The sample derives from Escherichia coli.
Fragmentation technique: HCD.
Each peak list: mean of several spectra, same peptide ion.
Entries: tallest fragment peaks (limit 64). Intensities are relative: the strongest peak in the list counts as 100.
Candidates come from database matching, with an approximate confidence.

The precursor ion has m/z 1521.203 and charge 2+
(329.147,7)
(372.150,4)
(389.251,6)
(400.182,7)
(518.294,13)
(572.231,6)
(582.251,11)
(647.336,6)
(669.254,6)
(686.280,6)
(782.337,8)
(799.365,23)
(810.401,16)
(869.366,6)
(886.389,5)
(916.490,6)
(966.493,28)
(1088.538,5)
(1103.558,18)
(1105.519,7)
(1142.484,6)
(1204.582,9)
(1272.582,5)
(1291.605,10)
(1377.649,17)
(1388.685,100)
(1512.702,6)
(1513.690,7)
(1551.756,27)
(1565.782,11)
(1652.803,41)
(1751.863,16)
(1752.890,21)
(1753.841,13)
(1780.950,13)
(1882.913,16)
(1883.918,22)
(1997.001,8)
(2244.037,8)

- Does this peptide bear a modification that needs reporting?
  Yes, specifically carbamidomethylation on C10.

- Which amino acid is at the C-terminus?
  R, arginine.

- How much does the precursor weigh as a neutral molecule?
  Taking the proton mass 1.00728 off the m/z and then multiplying by 2 gives 3040.391 Da.

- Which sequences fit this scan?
  * AEQAGDNLSC[Carbamidomethyl]IMVTYPSTHGVYEETIR 99%

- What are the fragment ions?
  329.15	b3
372.15	int QAGD
389.25	y3
400.18	b4
518.29	y4
572.23	b6
647.34	y5
669.25	b7-NH3
686.28	b7
782.34	b8-NH3
799.37	b8
810.40	y6
869.37	b9-NH3
886.39	b9
966.49	y8
1103.56	y9
1142.48	b11-NH3
1204.58	y10
1291.61	y11
1388.69	y12
1512.70	p-NH3^2
1551.76	y13
1652.80	y14
1751.86	y15
1752.89	y15+i
1882.91	y16
1883.92	y16+i

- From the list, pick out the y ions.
  y3, y4, y5, y6, y8, y9, y10, y11, y12, y13, y14, y15 and y16.

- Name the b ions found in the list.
  b3, b4, b6, b7, b8 and b9.

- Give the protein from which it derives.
  Glycine dehydrogenase (decarboxylating) (gcvP, P33195), residues 639 to 665.